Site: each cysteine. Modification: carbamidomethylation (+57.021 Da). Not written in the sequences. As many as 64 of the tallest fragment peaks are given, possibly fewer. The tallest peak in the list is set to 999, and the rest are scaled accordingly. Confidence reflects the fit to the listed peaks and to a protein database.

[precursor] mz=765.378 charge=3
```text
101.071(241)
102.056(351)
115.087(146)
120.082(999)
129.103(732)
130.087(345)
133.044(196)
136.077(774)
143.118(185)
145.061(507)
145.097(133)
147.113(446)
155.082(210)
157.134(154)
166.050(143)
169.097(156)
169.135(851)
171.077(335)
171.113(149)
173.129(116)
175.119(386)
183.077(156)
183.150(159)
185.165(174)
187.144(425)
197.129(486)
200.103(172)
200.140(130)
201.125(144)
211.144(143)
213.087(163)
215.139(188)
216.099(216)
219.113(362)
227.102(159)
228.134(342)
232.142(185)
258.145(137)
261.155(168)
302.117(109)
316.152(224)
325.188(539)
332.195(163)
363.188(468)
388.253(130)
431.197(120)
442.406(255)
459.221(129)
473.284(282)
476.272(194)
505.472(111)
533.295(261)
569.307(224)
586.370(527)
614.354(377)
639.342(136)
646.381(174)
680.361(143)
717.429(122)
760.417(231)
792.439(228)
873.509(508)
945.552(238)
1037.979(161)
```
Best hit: SGAPVSMPGM(+15.99)M(+15.99)ETILNLGLTDK
Posterior probability: 40%
Next best: SGAPVSM(+15.99)PGMM(+15.99)ETILNLGLTDK (confidence 30%); SGAPVSM(+15.99)PGM(+15.99)METILNLGLTDK (confidence 20%)
Localization is not certain.
Source protein: Pyruvate, phosphate dikinase (HMPREF9195_01459, A0AA87NQM2)
Position in protein: 99-120
Neutral mass: 2293.112 Da
Identified fragments under the best match: {"immonium E": 102.06, "y1-H2O": 129.10, "y1-NH3": 130.09, "b2": 145.06, "y1": 147.11, "b3": 216.10, "y5-H2O++": 258.15, "y3": 363.19, "y4": 476.27, "y5": 533.30, "y6": 646.38, "y7": 760.42, "y8": 873.51}

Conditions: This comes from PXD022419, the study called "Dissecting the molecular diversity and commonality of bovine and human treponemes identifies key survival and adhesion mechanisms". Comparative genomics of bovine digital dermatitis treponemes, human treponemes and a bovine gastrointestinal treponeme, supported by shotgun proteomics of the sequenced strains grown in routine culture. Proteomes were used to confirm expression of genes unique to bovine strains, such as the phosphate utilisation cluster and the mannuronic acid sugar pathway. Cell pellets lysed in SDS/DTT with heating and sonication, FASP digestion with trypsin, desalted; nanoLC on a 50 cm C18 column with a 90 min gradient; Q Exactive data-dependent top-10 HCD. Conditions of this sample: organism: Treponema sp. T19; material: cell pellet. Protease for the digest: trypsin. MS/MS acquired on Q Exactive.